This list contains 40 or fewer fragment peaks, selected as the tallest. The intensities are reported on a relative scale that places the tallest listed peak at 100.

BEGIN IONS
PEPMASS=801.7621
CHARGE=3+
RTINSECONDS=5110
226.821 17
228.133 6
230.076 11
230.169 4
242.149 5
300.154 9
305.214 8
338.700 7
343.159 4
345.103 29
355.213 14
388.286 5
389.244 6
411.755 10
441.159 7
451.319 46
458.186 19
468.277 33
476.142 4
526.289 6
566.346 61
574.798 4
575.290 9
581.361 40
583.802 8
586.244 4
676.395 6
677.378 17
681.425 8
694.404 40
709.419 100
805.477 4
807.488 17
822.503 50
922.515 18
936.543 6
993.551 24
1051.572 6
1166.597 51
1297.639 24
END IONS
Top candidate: (tmtpro)-YLQINDDMIADLQDK(tmtpro)
Match confidence: 99%
Also possible: none
PTMs: a TMTpro tag on the N-terminus and a TMTpro tag on K15
Theoretical neutral mass: 2402.2649 Da
Precursor mass error: -0.2 ppm
Cleavages seen: 14 of 14
Measured neutral mass: 2402.264 Da
Order not shown by the fragments: none
Assigned peaks: {"709.419": "b3", "566.346": "y2", "1166.597": "b7", "822.503": "b4", "451.319": "y1", "581.361": "b2", "694.404": "y3", "468.277": "b1", "345.103": "internal NDD", "1297.639": "b8", "993.551": "y6", "458.186": "internal INDD", "922.515": "y5", "807.488": "y4", "677.378": "y3-NH3", "230.076": "internal ND", "300.154": "internal IAD", "305.214": "whole tag", "681.425": "a3", "338.700": "y3-H2O(2+)", "936.543": "b5", "676.395": "y3-H2O", "1051.572": "b6", "228.133": "internal IN", "242.149": "internal LQ", "343.159": "internal IND", "476.142": "internal NDDM", "805.477": "b4-NH3"}

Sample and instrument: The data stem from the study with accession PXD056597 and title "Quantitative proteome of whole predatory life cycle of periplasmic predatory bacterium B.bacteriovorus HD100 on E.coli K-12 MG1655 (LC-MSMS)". Source species: Bdellovibrio bacteriovorus HD100. Experimental condition: strain: HD100 and K-12 MG1655; material: cell pellet; genotype: wild type; medium: Ca/HEPES buffer. Protease: trypsin. Spectra from Orbitrap Fusion Lumos.